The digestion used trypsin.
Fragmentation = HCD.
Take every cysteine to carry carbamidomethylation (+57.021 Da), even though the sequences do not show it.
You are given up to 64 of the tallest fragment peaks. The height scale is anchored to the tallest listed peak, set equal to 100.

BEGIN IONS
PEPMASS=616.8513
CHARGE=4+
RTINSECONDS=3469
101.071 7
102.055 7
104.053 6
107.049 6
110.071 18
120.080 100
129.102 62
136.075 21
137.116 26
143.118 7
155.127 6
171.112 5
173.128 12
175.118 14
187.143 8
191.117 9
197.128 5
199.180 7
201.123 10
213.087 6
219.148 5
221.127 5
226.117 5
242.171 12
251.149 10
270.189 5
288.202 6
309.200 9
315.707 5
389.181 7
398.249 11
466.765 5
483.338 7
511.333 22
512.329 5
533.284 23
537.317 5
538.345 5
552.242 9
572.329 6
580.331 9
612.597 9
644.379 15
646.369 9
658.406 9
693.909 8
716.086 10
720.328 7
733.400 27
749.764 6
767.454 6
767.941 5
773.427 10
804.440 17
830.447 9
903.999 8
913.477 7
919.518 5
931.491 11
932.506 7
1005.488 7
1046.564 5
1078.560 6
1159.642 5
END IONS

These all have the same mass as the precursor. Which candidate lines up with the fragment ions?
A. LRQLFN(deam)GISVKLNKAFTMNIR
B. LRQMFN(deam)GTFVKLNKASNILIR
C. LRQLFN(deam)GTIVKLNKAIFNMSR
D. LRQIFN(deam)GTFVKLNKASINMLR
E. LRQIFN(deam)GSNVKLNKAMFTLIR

D: LRQIFN(deam)GTFVKLNKASINMLR.

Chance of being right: 99%
Fragment ions: 120.080 [imm F], 733.400 [y6], 533.284 [y4], 511.333 [b4], 804.440 [y7], 644.379 [y11^2], 175.118 [y1], 173.128 [SI-CO internal], 931.491 [b8], 398.249 [b3], 773.427 [b6], 201.123 [SI internal], 191.117 [b3-NH3^2], 580.331 [y10^2], 612.597 [precursor-NH3^4], 646.369 [y5], 658.406 [b5], 830.447 [b7], 693.909 [y12^2], 903.999 [y16^2], 101.071 [imm Q], 913.477 [b8-H2O], 483.338 [a4], 288.202 [y2], 1078.560 [b9], 767.454 [y13^2], 104.053 [imm M], 1159.642 [y10], 1046.564 [y9], 466.765 [y8^2], 270.189 [b2]